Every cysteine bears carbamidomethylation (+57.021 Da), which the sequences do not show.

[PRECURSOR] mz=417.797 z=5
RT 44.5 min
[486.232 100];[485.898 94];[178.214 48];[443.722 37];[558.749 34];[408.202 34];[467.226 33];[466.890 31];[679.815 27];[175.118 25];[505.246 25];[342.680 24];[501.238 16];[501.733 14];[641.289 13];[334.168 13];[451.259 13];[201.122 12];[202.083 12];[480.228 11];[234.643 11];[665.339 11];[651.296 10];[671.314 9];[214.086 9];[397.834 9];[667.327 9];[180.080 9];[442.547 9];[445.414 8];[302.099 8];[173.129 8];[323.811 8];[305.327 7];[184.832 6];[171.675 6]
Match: LSNWEPK[+114.0429]DDAMSEHRR
Assignment confidence: near certain, 99%
Formula: C86H133N29O30S; Monoisotopic mass: 2083.9494 Da; Matched intensity: 65%; Backbone bonds with an ion: 10 of 15; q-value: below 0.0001; Measured neutral mass: 2083.949 Da; Order taken from the database: L1-S2, N3-W4, S12-E13, H14-R15
Annotation: {"173.129": "a2", "175.118": "y1", "201.122": "b2", "202.083": "int(SN)", "234.643": "y3 2+", "302.099": "int(DDA)", "334.168": "y5-NH3 2+", "342.680": "y5 2+", "408.202": "y6 2+", "443.722": "y7 2+", "451.259": "y3-NH3", "485.898": "y11 3+", "486.232": "y11 3+ isotope", "501.238": "b4", "558.749": "y9 2+", "641.289": "int(PK[+114.0429]DDA)", "667.327": "y5-NH3", "679.815": "y10 2+"}

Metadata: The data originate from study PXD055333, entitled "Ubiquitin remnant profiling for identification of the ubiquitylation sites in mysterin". organism=Homo sapiens. Sample details: strain: HEK293T; material: cells; extract: K-ε-GG ubiquitin remnant peptide enrichment. Proteins were proteolysed with trypsin. Setup: Orbitrap Fusion Lumos, HCD.